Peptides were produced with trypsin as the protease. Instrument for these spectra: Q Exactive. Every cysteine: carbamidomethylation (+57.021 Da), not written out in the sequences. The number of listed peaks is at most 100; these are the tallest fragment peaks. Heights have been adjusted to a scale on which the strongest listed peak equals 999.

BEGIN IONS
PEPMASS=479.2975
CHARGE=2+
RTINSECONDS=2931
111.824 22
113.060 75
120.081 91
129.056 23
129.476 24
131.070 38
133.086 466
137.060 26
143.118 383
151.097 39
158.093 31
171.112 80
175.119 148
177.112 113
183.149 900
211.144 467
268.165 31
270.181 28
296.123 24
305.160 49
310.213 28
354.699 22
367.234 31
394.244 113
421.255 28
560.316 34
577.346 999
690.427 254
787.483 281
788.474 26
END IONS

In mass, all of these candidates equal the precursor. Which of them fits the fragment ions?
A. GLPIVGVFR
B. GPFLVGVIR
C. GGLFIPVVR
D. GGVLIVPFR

A

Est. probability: 99%
Annotation: 120.081 (immonium F), 143.118 (a2), 158.093 (y1-NH3), 171.112 (b2), 175.119 (y1), 183.149 (int. LP-CO), 211.144 (int. LP), 268.165 (b3), 270.181 (int. IVG), 305.160 (y2-NH3), 310.213 (int. PIV), 367.234 (int. PIVG), 394.244 (y7++), 421.255 (y3), 560.316 (y5-NH3), 577.346 (y5), 690.427 (y6), 787.483 (y7)